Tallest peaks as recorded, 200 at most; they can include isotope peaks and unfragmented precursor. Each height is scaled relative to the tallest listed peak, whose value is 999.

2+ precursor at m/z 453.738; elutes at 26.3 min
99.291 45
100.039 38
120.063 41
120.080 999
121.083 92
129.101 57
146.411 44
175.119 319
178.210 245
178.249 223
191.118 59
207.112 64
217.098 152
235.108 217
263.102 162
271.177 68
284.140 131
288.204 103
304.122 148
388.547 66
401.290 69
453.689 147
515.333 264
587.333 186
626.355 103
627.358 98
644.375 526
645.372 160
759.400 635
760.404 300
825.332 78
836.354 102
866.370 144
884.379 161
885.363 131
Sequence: FDENIIR (prob. 99%)
Mods: none
Chemical formula: C40H63N11O13
Explained intensity: 60%
Protein: Small ribosomal subunit protein bS6c (rps6, M9PR07)
Position in protein: 92-98
Residues the ladder does not order: none
Peak labels: 120.080 [F immonium], 121.083 [F immonium+i], 175.119 [y1], 235.108 [a2], 263.102 [b2], 271.177 [y2-17], 288.204 [y2], 401.290 [y3], 515.333 [y4], 626.355 [y5-18], 644.375 [y5], 759.400 [y6], 760.404 [y6+i]

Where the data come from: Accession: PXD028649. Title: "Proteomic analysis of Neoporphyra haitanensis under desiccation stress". This one is from Pyropia haitanensis. Experimental condition: material: thalli; treatment: hydrated (control). Peptides were generated by digestion with trypsin. Recorded with HCD fragmentation (instrument: Orbitrap Fusion Lumos).